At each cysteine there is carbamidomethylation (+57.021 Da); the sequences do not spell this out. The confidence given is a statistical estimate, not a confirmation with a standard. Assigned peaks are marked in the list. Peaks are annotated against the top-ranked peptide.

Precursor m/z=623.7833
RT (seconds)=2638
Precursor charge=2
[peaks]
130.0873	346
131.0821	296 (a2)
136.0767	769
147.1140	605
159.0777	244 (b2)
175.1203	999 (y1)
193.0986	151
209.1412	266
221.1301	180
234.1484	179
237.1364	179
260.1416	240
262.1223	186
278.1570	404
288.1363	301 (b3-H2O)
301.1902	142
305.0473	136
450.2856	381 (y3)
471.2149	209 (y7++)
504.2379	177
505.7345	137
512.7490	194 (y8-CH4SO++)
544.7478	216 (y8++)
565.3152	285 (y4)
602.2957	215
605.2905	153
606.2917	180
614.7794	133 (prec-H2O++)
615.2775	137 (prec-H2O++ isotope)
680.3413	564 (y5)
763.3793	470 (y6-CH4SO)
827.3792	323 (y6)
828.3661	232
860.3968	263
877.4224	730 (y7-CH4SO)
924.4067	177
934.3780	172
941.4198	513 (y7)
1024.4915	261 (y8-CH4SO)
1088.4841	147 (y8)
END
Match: GTFNM[Oxidation]DDFKR
Reliability: 99%
Theoretical neutral mass: 1245.5448 Da
Share of listed intensity explained: 54%
Bond coverage: 7 of 9

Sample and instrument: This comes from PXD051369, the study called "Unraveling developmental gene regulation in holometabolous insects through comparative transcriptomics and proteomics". Sampled organism(s): Bombyx mori. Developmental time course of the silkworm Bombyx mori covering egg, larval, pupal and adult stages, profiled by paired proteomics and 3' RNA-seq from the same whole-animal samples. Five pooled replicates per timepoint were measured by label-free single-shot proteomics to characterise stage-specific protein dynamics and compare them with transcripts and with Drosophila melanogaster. Recorded for this sample: material: whole animal; time: egg, freshly laid (white); stage: egg. Peptides were produced with trypsin as the protease. Tandem mass spectra were obtained on Orbitrap Exploris 480 by means of HCD fragmentation.